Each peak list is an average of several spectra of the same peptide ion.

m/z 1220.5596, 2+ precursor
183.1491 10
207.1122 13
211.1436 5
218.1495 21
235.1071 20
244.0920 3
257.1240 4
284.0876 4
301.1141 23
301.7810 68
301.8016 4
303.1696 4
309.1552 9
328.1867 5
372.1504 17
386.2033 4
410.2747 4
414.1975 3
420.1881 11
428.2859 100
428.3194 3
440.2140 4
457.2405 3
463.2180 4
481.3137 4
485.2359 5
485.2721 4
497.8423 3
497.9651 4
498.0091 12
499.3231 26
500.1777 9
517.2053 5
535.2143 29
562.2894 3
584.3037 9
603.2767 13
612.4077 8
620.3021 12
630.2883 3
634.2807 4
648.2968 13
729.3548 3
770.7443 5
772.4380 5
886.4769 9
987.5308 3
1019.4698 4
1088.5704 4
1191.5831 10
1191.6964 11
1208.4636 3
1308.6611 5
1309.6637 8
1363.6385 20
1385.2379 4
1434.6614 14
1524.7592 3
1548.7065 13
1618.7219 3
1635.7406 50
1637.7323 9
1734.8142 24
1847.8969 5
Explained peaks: 218.1495 [y2 +AK], 428.2859 [y4 +PL], 499.3231 [y5 +A], 612.4077 [y6 +L], 772.4380 [y7 +C(+57.02)], 886.4769 [y8 +N], 987.5308 [y9 +T], 1088.5704 [y10 +T], 235.1071 [b2 +YA], 420.1881 [b4 +GQ], 535.2143 [b5 +D], 648.2968 [b6 +I], 1019.4698 [b10], 410.2747 [y4-H2O], 517.2053 [b5-H2O], 630.2883 [b6-H2O], 729.3548 [b7-H2O], 207.1122 [a2], 620.3021 [a6], 257.1240 [int. AGQ], 301.1141 [int. GQD], 328.1867 [int. DIV], 372.1504 [int. AGQD], 414.1975 [int. GQDI]
Top candidate: YAGQDIVSNAS(+86.00)C(+57.02)TTNC(+57.02)LAPLAK
Probability correct: 99%
Modifications: malonylation on S11, carbamidomethylation on C12 and carbamidomethylation on C16
Molecular formula: C101H162N28O38S2
Backbone bonds with an ion: 13 of 21
Order not shown by the fragments: Y1-A2, G3-Q4, V7-A10, S11-C12, P19-L20, A21-K22

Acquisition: Organism of origin: Escherichia coli. The fragmentation method was HCD.